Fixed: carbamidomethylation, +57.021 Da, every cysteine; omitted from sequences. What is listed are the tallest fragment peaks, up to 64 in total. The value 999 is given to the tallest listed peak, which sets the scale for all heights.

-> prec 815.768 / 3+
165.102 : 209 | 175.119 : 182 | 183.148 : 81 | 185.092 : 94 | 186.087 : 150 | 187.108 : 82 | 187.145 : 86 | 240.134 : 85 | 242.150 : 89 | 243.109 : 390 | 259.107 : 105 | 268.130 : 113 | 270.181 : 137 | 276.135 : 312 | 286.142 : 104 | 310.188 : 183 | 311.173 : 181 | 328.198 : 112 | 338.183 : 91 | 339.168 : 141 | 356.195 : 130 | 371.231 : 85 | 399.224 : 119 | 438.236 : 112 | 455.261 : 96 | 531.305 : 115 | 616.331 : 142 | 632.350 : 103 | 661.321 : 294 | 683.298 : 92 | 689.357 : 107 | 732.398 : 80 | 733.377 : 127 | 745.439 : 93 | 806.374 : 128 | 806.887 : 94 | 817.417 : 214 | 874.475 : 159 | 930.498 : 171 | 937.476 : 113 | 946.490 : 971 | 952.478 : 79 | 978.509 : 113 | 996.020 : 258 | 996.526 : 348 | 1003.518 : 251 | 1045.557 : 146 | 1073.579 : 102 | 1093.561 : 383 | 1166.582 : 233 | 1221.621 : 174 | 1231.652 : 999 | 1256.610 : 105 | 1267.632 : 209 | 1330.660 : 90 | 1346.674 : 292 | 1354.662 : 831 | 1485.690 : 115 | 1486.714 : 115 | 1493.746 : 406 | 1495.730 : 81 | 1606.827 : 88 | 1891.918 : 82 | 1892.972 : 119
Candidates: {"ANGIVVPSTIFDPSELQDLSSKK": 0.90}
Modified residues: none | Formula: C108H177N27O37 | Theoretical neutral mass: 2444.2799 Da | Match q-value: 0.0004 | Protein match: Organic cation/carnitine transporter 2 (SLC22A5, O76082) | Position in protein: 303-325
Labelled peaks: y11 at 1231.652, y11^2+ at 616.331, y12 at 1346.674, y13 at 1493.746, y14 at 1606.827, y17^2+ at 946.490, y18^2+ at 996.020, y19^2+ at 1045.557, b2 at 186.087, b3 at 243.109, b4 at 356.195, b5 at 455.261, y17-H2O^2+ at 937.476, b4-H2O at 338.183, b4-NH3 at 339.168, b5-NH3 at 438.236, a4 at 328.198, internal PST-H2O at 268.130, internal GIV at 270.181, internal PST at 286.142, internal PSTI at 399.224, internal PSTIFD at 661.321, y18^2+ iso1 at 996.526

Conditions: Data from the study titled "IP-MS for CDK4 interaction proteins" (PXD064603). Sample: Homo sapiens. Conditions of this sample: strain: HEK-293T; material: cells; genotype: Flag empty vector; treatment: anti-Flag immunoprecipitation; time: 48 h after transfection; extract: Flag M2-agarose pull-down, SDS-PAGE. The peptides result from digestion with trypsin. For these measurements the instrument was Orbitrap Fusion Lumos and fragmentation was done by HCD.